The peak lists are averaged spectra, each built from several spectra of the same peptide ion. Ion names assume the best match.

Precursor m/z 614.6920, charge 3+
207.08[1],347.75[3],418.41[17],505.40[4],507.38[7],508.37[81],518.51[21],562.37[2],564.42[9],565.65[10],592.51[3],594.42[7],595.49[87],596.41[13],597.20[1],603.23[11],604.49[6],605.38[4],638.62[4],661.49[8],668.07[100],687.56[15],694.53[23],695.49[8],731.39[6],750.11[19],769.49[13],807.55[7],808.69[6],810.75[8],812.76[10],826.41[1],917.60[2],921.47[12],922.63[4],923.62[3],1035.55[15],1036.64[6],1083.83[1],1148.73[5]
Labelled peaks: 347.75 y4^2, 418.41 b1, 505.40 b2, 508.37 y2, 518.51 b7^2, 564.42 a3, 592.51 b3, 595.49 y3, 596.41 y3 M+1, 661.49 b4-H2O, 668.07 b10^2, 687.56 b11-H2O^2, 694.53 y4, 695.49 y4 M+1, 807.55 y5, 1035.55 b7, 1036.64 b7 M+1, 1148.73 b8
Candidates:
#1 (itraq8)-LSSSPC(cam)VLVSGK(itraq8) (prob. 0.99)
PTMs: an iTRAQ 8-plex tag on the N-terminus, carbamidomethylation on C6 and an iTRAQ 8-plex tag on K12
Calculated monoisotopic mass: 1841.0542 Da
Matched intensity: 76%
Cleavages seen: 7 of 11
Residues the ladder does not order: S4-V7, G11-K12

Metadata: Taxon: Arabidopsis thaliana. Fragmentation technique: CID. The fragment scans are low resolution (about ±0.5 m/z).